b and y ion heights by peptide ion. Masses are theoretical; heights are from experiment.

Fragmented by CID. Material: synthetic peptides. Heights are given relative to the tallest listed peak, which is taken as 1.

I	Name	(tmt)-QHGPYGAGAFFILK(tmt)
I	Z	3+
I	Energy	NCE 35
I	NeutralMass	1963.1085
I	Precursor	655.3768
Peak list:
248.147 (rel. int. 0.03) b2++, 301.726 (rel. int. 0.02) y3++, 358.229 (rel. int. 0.02) b1, 375.260 (rel. int. 0.04) y4++, 376.276 (rel. int. 0.60) y1, 406.716 (rel. int. 0.03) b5++, 435.227 (rel. int. 0.05) b6++, 448.794 (rel. int. 0.03) y5++
470.746 (rel. int. 0.10) b7++, 484.313 (rel. int. 0.01) y6++, 489.360 (rel. int. 1.00) y2, 495.288 (rel. int. 0.04) b2, 499.256 (rel. int. 0.22) b8++, 534.775 (rel. int. 0.72) b9++, 548.342 (rel. int. 0.01) y8++, 552.309 (rel. int. 0.06) b3
576.853 (rel. int. 0.04) y9++, 602.444 (rel. int. 0.46) y3, 608.309 (rel. int. 0.56) b10++, 649.362 (rel. int. 0.06) b4, 658.384 (rel. int. 0.02) y10++, 681.843 (rel. int. 0.69) b11++, 706.911 (rel. int. 0.08) y11++, 735.421 (rel. int. 0.06) y12++
738.385 (rel. int. 0.74) b12++, 749.512 (rel. int. 0.36) y4, 794.927 (rel. int. 0.86) b13++, 803.951 (rel. int. 0.03) y13++, 812.425 (rel. int. 0.02) b5, 869.447 (rel. int. 0.01) b6, 896.581 (rel. int. 0.20) y5, 940.484 (rel. int. 0.01) b7
967.618 (rel. int. 0.04) y6, 997.505 (rel. int. 0.01) b8, 1024.639 (rel. int. 0.05) y7, 1068.542 (rel. int. 0.03) b9, 1152.698 (rel. int. 0.08) y9, 1215.611 (rel. int. 0.01) b10

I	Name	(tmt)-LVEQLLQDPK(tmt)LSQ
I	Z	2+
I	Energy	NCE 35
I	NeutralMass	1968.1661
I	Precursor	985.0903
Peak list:
343.254 (rel. int. 0.05) b1, 442.323 (rel. int. 0.05) b2, 571.365 (rel. int. 0.08) b3, 699.424 (rel. int. 0.13) b4, 704.450 (rel. int. 0.01) y4, 801.503 (rel. int. 1.00) y5, 811.998 (rel. int. 0.07) b10++, 812.508 (rel. int. 0.26) b5
813.967 (rel. int. 0.09) y12++, 868.540 (rel. int. 0.16) b11++, 912.056 (rel. int. 0.20) b12++, 916.530 (rel. int. 0.10) y6, 925.592 (rel. int. 0.17) b6, 1044.589 (rel. int. 0.07) y7, 1053.651 (rel. int. 0.12) b7, 1157.673 (rel. int. 0.09) y8
1168.677 (rel. int. 0.77) b8, 1270.757 (rel. int. 0.04) y9, 1398.815 (rel. int. 0.03) y10, 1527.858 (rel. int. 0.03) y11, 1626.926 (rel. int. 0.02) y12

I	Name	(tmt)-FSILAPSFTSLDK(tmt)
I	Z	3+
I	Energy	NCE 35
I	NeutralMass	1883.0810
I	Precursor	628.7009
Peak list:
346.213 (rel. int. 0.01) y4++, 376.276 (rel. int. 0.23) y1, 377.239 (rel. int. 0.07) b1, 396.737 (rel. int. 0.03) y5++, 464.271 (rel. int. 0.06) b2, 470.271 (rel. int. 0.02) y6++, 491.303 (rel. int. 1.00) y2, 513.787 (rel. int. 0.02) y7++
562.313 (rel. int. 0.21) y8++, 577.355 (rel. int. 0.05) b3, 597.832 (rel. int. 0.23) y9++, 604.387 (rel. int. 0.24) y3, 654.374 (rel. int. 0.01) y10++, 690.439 (rel. int. 0.12) b4, 691.419 (rel. int. 0.19) y4, 710.916 (rel. int. 0.04) y11++
761.476 (rel. int. 0.57) b5, 792.466 (rel. int. 0.08) y5, 945.561 (rel. int. 0.04) b7, 1092.629 (rel. int. 0.02) b8

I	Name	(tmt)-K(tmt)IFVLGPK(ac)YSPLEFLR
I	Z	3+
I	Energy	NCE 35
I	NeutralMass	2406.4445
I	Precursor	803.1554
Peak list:
288.203 (rel. int. 0.01) y2, 294.218 (rel. int. 0.08) b1++, 350.760 (rel. int. 0.10) b2++, 387.729 (rel. int. 0.02) y6++, 424.294 (rel. int. 0.55) b3++, 431.245 (rel. int. 0.06) y7++, 435.271 (rel. int. 0.12) y3, 473.828 (rel. int. 0.54) b4++
530.370 (rel. int. 0.86) b5++, 558.881 (rel. int. 1.00) b6++, 564.314 (rel. int. 0.04) y4, 587.428 (rel. int. 0.09) b1, 597.830 (rel. int. 0.02) y9++, 607.407 (rel. int. 0.06) b7++, 646.356 (rel. int. 0.85) y10++, 674.867 (rel. int. 0.24) y11++
692.460 (rel. int. 0.50) b8++, 700.512 (rel. int. 0.05) b2, 731.409 (rel. int. 0.06) y12++, 774.451 (rel. int. 0.85) y6, 817.508 (rel. int. 0.29) b10++, 847.581 (rel. int. 0.10) b3, 861.483 (rel. int. 0.50) y7, 866.034 (rel. int. 0.02) b11++
922.576 (rel. int. 0.03) b12++, 946.649 (rel. int. 0.34) b4, 987.097 (rel. int. 0.10) b13++, 1024.546 (rel. int. 0.56) y8, 1059.733 (rel. int. 0.53) b5, 1060.632 (rel. int. 0.27) b14++, 1116.755 (rel. int. 0.45) b6, 1194.652 (rel. int. 0.08) y9
1291.704 (rel. int. 0.27) y10, 1348.726 (rel. int. 0.44) y11, 1461.810 (rel. int. 0.17) y12, 1560.878 (rel. int. 0.03) y13

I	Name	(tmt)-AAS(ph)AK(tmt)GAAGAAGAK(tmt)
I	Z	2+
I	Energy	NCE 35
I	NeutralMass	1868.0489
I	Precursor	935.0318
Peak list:
301.207 (rel. int. 0.03) b1, 372.244 (rel. int. 0.03) b2, 376.276 (rel. int. 0.09) y1, 447.313 (rel. int. 0.03) y2, 504.334 (rel. int. 0.11) y3, 539.243 (rel. int. 0.02) b3, 548.302 (rel. int. 0.01) b7++, 575.371 (rel. int. 0.08) y4
583.820 (rel. int. 0.01) b8++, 610.280 (rel. int. 0.02) b4, 612.331 (rel. int. 0.01) b9++, 630.395 (rel. int. 0.03) y10++, 646.409 (rel. int. 0.06) y5, 647.850 (rel. int. 0.02) b10++, 665.914 (rel. int. 0.10) y11++, 683.368 (rel. int. 0.03) b11++
703.430 (rel. int. 0.13) y6, 747.398 (rel. int. 0.08) b13++, 749.413 (rel. int. 0.04) y12++, 774.467 (rel. int. 0.11) y7, 784.932 (rel. int. 0.02) y13++, 845.504 (rel. int. 0.10) y8, 902.526 (rel. int. 1.00) y9, 967.538 (rel. int. 0.08) b5
1024.559 (rel. int. 0.01) b6, 1095.596 (rel. int. 0.03) b7, 1166.634 (rel. int. 0.05) b8, 1223.655 (rel. int. 0.01) b9, 1259.784 (rel. int. 0.06) y10, 1294.692 (rel. int. 0.03) b10, 1330.821 (rel. int. 0.18) y11, 1365.729 (rel. int. 0.04) b11
1493.788 (rel. int. 0.04) b13, 1568.856 (rel. int. 0.01) y13

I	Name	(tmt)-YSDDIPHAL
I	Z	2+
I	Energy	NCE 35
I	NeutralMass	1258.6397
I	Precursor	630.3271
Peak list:
340.198 (rel. int. 0.10) y3, 437.251 (rel. int. 0.29) y4, 529.261 (rel. int. 1.00) b7++, 550.335 (rel. int. 0.31) y5, 564.780 (rel. int. 0.90) b8++, 595.292 (rel. int. 0.14) b3, 665.362 (rel. int. 0.07) y6, 710.319 (rel. int. 0.59) b4
823.404 (rel. int. 0.79) b5, 867.421 (rel. int. 0.01) y8, 920.456 (rel. int. 0.05) b6, 1057.515 (rel. int. 0.01) b7

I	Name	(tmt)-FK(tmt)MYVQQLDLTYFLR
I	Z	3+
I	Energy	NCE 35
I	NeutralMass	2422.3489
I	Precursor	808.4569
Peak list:
367.752 (rel. int. 0.09) b2++, 377.239 (rel. int. 0.07) b1, 433.272 (rel. int. 0.16) b3++, 435.271 (rel. int. 0.05) y3, 514.804 (rel. int. 0.41) b4++, 564.338 (rel. int. 0.61) b5++, 584.822 (rel. int. 0.02) y9++, 598.335 (rel. int. 0.11) y4
628.367 (rel. int. 0.70) b6++, 648.851 (rel. int. 0.02) y10++, 692.397 (rel. int. 1.00) b7++, 698.385 (rel. int. 0.02) y11++, 699.382 (rel. int. 0.20) y5, 734.497 (rel. int. 0.09) b2, 748.939 (rel. int. 0.50) b8++, 779.917 (rel. int. 0.23) y12++
812.466 (rel. int. 0.14) y6, 862.994 (rel. int. 0.14) b10++, 865.537 (rel. int. 0.05) b3, 913.518 (rel. int. 0.16) b11++, 927.493 (rel. int. 0.36) y7, 995.050 (rel. int. 0.05) b12++, 1024.066 (rel. int. 0.14) y14++, 1028.600 (rel. int. 0.11) b4
1040.578 (rel. int. 0.27) y8, 1068.584 (rel. int. 0.07) b13++, 1125.126 (rel. int. 0.14) b14++, 1127.669 (rel. int. 0.18) b5, 1168.636 (rel. int. 0.14) y9, 1255.727 (rel. int. 0.07) b6, 1296.695 (rel. int. 0.14) y10, 1395.763 (rel. int. 0.07) y11

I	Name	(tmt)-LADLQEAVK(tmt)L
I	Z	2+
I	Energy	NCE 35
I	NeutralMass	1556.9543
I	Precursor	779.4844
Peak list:
343.254 (rel. int. 0.31) b1, 414.291 (rel. int. 0.12) b2, 489.360 (rel. int. 0.28) y2, 529.318 (rel. int. 0.93) b3, 588.428 (rel. int. 0.13) y3, 608.361 (rel. int. 0.01) y9++, 642.402 (rel. int. 0.17) b4, 659.465 (rel. int. 0.31) y4
713.937 (rel. int. 1.00) b9++, 770.461 (rel. int. 0.51) b5, 788.508 (rel. int. 0.12) y5, 899.504 (rel. int. 0.30) b6, 916.567 (rel. int. 0.16) y6, 970.541 (rel. int. 0.20) b7, 1029.651 (rel. int. 0.78) y7, 1069.609 (rel. int. 0.21) b8
1144.677 (rel. int. 0.15) y8, 1215.715 (rel. int. 0.25) y9

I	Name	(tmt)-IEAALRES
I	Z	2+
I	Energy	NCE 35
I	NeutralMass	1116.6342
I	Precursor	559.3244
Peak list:
235.092 (rel. int. 0.01) y2, 343.254 (rel. int. 0.19) b1, 388.201 (rel. int. 0.01) y7++, 391.194 (rel. int. 0.03) y3, 442.282 (rel. int. 1.00) b6++, 472.297 (rel. int. 0.43) b2, 504.278 (rel. int. 0.05) y4, 506.803 (rel. int. 0.47) b7++
543.334 (rel. int. 0.20) b3, 575.315 (rel. int. 0.07) y5, 614.371 (rel. int. 0.64) b4, 646.352 (rel. int. 0.43) y6, 727.455 (rel. int. 0.39) b5, 775.394 (rel. int. 0.42) y7

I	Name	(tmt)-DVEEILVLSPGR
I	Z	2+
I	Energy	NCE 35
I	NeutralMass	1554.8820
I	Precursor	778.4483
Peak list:
329.193 (rel. int. 0.20) y3, 345.197 (rel. int. 0.66) b1, 416.225 (rel. int. 0.41) y4, 427.777 (rel. int. 0.01) y8++, 444.266 (rel. int. 0.31) b2, 529.309 (rel. int. 0.34) y5, 556.819 (rel. int. 0.01) y10++, 573.308 (rel. int. 0.50) b3
628.378 (rel. int. 0.29) y6, 702.351 (rel. int. 0.92) b4, 741.462 (rel. int. 0.65) y7, 815.435 (rel. int. 0.88) b5, 854.546 (rel. int. 0.60) y8, 928.519 (rel. int. 1.00) b6, 983.588 (rel. int. 0.53) y9, 1027.587 (rel. int. 0.91) b7
1112.631 (rel. int. 0.52) y10, 1140.671 (rel. int. 0.43) b8, 1211.699 (rel. int. 0.58) y11, 1227.703 (rel. int. 0.24) b9, 1324.756 (rel. int. 0.01) b10, 1381.778 (rel. int. 0.09) b11

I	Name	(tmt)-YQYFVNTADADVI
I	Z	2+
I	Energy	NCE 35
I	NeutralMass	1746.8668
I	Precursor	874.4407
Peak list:
393.234 (rel. int. 0.03) b1, 521.292 (rel. int. 0.08) b2, 532.261 (rel. int. 0.05) y5, 603.298 (rel. int. 0.13) y6, 684.355 (rel. int. 0.15) b3, 704.346 (rel. int. 0.10) y7, 818.389 (rel. int. 1.00) y8, 831.424 (rel. int. 0.31) b4
917.457 (rel. int. 0.08) y9, 930.492 (rel. int. 0.56) b5, 1044.535 (rel. int. 0.21) b6, 1064.526 (rel. int. 0.05) y10, 1145.583 (rel. int. 0.26) b7, 1216.620 (rel. int. 0.21) b8, 1227.589 (rel. int. 0.03) y11, 1331.647 (rel. int. 0.05) b9
1402.684 (rel. int. 0.08) b10, 1517.711 (rel. int. 0.18) b11

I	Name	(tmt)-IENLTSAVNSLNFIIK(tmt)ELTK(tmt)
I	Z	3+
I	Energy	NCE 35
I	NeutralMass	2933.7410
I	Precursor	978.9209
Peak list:
343.254 (rel. int. 0.23) b1, 376.276 (rel. int. 0.48) y1, 472.297 (rel. int. 0.46) b2, 477.323 (rel. int. 0.46) y2, 538.858 (rel. int. 0.21) y5++, 586.340 (rel. int. 0.69) b3, 590.407 (rel. int. 0.50) y3, 595.400 (rel. int. 0.29) y6++
651.942 (rel. int. 0.19) y7++, 699.424 (rel. int. 0.60) b4, 719.450 (rel. int. 0.69) y4, 725.476 (rel. int. 0.35) y8++, 782.497 (rel. int. 0.54) y9++, 800.472 (rel. int. 0.54) b5, 839.039 (rel. int. 0.25) y10++, 882.555 (rel. int. 0.44) y11++
887.504 (rel. int. 0.40) b6, 939.577 (rel. int. 0.69) y12++, 958.541 (rel. int. 0.85) b7, 989.111 (rel. int. 0.08) y13++, 1024.630 (rel. int. 0.33) y14++, 1057.609 (rel. int. 0.81) b8, 1068.146 (rel. int. 0.69) y15++, 1076.708 (rel. int. 0.94) y5
1108.656 (rel. int. 0.77) b16++, 1118.669 (rel. int. 1.00) y16++, 1171.652 (rel. int. 0.38) b9, 1173.178 (rel. int. 0.79) b17++, 1175.212 (rel. int. 0.33) y17++, 1189.792 (rel. int. 0.90) y6, 1229.720 (rel. int. 0.60) b18++, 1232.233 (rel. int. 0.77) y18++
1258.684 (rel. int. 0.27) b10, 1280.244 (rel. int. 0.54) b19++, 1296.754 (rel. int. 0.79) y19++, 1302.876 (rel. int. 0.42) y7, 1371.768 (rel. int. 0.17) b11, 1449.944 (rel. int. 0.15) y8, 1485.811 (rel. int. 0.19) b12, 1563.987 (rel. int. 0.25) y9
1632.879 (rel. int. 0.12) b13, 1677.072 (rel. int. 0.06) y10, 1745.964 (rel. int. 0.12) b14, 1764.104 (rel. int. 0.06) y11, 1859.048 (rel. int. 0.10) b15, 1878.146 (rel. int. 0.08) y12, 1977.215 (rel. int. 0.04) y13

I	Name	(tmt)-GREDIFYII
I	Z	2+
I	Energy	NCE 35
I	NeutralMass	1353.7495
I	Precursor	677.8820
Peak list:
245.186 (rel. int. 0.02) y2, 287.192 (rel. int. 0.01) b1, 344.185 (rel. int. 0.16) b4++, 400.727 (rel. int. 0.04) b5++, 443.293 (rel. int. 0.01) b2, 474.261 (rel. int. 0.17) b6++, 555.318 (rel. int. 0.62) y4, 572.335 (rel. int. 0.01) b3
612.335 (rel. int. 1.00) b8++, 687.362 (rel. int. 0.09) b4, 783.429 (rel. int. 0.03) y6, 800.446 (rel. int. 0.03) b5, 947.515 (rel. int. 0.07) b6, 1110.578 (rel. int. 0.13) b7, 1223.662 (rel. int. 0.02) b8

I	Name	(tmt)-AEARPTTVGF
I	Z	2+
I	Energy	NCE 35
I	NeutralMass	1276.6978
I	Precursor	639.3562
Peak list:
223.108 (rel. int. 0.06) y2, 301.207 (rel. int. 0.16) b1, 322.176 (rel. int. 0.03) y3, 377.724 (rel. int. 0.02) b5++, 389.216 (rel. int. 0.01) y7++, 423.224 (rel. int. 0.02) y4, 428.248 (rel. int. 0.06) b6++, 430.250 (rel. int. 0.71) b2
478.772 (rel. int. 0.18) b7++, 489.256 (rel. int. 0.04) y9++, 501.287 (rel. int. 0.18) b3, 524.271 (rel. int. 0.02) y5, 528.306 (rel. int. 0.32) b8++, 556.817 (rel. int. 0.46) b9++, 621.324 (rel. int. 0.28) y6, 657.388 (rel. int. 0.19) b4
777.425 (rel. int. 0.08) y7, 848.462 (rel. int. 1.00) y8, 855.489 (rel. int. 0.02) b6, 956.536 (rel. int. 0.04) b7, 977.505 (rel. int. 0.26) y9, 1055.605 (rel. int. 0.06) b8, 1112.626 (rel. int. 0.03) b9